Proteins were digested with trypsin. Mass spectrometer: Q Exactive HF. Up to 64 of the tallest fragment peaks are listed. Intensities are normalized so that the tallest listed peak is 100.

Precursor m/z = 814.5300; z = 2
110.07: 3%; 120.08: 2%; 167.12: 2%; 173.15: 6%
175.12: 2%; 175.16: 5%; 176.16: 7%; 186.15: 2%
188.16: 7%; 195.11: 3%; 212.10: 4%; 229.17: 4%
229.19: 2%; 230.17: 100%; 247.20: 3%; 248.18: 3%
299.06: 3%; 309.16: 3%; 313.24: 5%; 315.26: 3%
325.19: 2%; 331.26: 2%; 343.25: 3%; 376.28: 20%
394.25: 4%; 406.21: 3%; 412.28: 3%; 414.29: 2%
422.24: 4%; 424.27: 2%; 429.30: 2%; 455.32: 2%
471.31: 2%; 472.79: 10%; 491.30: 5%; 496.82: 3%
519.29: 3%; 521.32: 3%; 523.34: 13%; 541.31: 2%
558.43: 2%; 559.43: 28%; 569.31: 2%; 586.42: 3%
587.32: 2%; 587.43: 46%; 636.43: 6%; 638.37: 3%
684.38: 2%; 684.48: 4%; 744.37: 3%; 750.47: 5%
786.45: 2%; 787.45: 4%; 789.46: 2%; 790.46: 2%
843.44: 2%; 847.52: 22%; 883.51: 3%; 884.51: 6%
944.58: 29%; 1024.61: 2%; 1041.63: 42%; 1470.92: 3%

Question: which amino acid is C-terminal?
Lysine, written K.

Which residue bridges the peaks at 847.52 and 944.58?
Taking the difference yields 97.06, in agreement with proline (P), residue mass 97.05.

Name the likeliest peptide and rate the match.
(tmt)-K(tmt)PPPNLFK(tmt) (99%)

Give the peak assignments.
120.08 -> imm F | 167.12 -> int PP-CO | 195.11 -> int PP | 212.10 -> int PN | 230.17 -> whole tag | 309.16 -> int PPN | 325.19 -> int PNL | 376.28 -> y1 | 406.21 -> int PPPN | 422.24 -> int PPNL | 424.27 -> y5²⁺ | 472.79 -> y6²⁺ | 496.82 -> b5²⁺ | 519.29 -> int PPPNL | 521.32 -> y7²⁺ | 523.34 -> y2 | 559.43 -> a1 | 569.31 -> int PPNLF | 587.43 -> b1 | 636.43 -> y3 | 684.48 -> b2 | 750.47 -> y4 | 847.52 -> y5 | 944.58 -> y6 | 1024.61 -> y7-NH3 | 1041.63 -> y7

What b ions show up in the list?
b1, b2 and b5.

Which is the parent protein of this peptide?
Calpain-2 catalytic subunit (Capn2, O08529), residues 219 to 226; number of other genes with the same peptide: 1.

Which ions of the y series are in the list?
y1, y2, y3, y4, y5, y6 and y7.

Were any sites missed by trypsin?
No missed sites.